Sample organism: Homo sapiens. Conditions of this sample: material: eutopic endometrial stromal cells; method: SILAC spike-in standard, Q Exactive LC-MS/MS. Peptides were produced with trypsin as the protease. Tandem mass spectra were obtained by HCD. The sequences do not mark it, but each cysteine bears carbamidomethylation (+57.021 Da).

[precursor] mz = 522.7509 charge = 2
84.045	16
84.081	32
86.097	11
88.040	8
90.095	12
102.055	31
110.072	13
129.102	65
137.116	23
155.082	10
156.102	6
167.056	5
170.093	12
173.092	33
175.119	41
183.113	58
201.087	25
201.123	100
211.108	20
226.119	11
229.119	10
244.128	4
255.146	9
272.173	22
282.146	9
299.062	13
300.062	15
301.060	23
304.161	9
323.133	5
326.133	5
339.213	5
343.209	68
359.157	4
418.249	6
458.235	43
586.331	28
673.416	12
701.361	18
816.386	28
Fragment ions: 84.045 -> immonium E-18 | 84.081 -> immonium K-17 | 88.040 -> immonium D | 102.055 -> a1 | 175.119 -> y1 | 201.123 -> a2 | 211.108 -> b2-18 | 229.119 -> b2 | 244.128 -> internal DK | 255.146 -> y2-17 | 272.173 -> y2 | 326.133 -> b3-18 | 343.209 -> y3 | 359.157 -> internal DDK | 458.235 -> y4 | 586.331 -> y5 | 701.361 -> y6 | 816.386 -> y7
Best candidate: EVDDKDAPR (prob. 99%)
PTMs: none
Error: -1.1 ppm
Backbone bonds with an ion: 7 of 8
From protein: Splicing regulatory glutamine/lysine-rich protein 1 (SREK1, Q8WXA9)
Position in protein: 474-482
Measured neutral mass: 1043.487 Da